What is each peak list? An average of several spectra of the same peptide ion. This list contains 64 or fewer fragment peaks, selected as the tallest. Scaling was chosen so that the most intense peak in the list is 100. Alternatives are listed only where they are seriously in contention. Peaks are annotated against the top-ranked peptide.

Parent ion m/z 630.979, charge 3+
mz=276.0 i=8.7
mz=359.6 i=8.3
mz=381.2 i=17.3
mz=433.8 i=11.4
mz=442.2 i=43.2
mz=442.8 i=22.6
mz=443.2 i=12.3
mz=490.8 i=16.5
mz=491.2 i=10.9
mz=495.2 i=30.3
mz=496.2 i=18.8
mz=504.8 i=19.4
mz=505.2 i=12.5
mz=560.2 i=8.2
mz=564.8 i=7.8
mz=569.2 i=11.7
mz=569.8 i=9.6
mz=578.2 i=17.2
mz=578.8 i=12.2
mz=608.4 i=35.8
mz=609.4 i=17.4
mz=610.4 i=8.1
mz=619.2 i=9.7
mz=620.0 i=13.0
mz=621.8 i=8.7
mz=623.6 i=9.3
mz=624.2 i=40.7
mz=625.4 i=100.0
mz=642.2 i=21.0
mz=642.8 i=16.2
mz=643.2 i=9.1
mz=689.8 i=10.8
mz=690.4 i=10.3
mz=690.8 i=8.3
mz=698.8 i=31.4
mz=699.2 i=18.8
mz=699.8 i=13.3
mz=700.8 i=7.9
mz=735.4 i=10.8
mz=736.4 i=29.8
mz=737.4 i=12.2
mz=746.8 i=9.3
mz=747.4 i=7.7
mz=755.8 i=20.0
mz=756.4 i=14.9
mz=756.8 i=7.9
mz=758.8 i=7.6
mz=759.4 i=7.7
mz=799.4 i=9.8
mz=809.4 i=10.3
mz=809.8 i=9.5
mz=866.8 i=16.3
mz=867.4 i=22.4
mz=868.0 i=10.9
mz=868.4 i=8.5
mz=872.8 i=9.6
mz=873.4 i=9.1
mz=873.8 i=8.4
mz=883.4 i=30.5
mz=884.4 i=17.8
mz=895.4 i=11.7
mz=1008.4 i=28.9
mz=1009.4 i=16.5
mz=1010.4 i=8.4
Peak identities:
442.2,y7 2+
608.4,y5
698.8,b13 2+
883.4,y7
495.2,y4
736.4,y6
1008.4,b10
867.4,y15 2+ or a9
642.2,b12 2+
755.8,b14 2+
504.8,b10 2+
884.4,y7 isotope
609.4,y5 isotope
381.2,y3
578.2,b11 2+
1009.4,b10 isotope
737.4,y6 isotope
895.4,b9
809.4,y14 2+
799.4,b15 2+
872.8,b16 2+
560.2,b6
758.8,y13 2+
Putative IDs:
1. SADTGKDYGIFQINSFK [99%]
Formula: C85H127N21O28
Cleavages seen: 11 of 16
Stretches of unproven order: S1-D3, G5-K6, D7-G9

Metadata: The sample derives from Danio rerio. Ions fragmented via CID. Expect fragment mass errors of up to 0.5 m/z.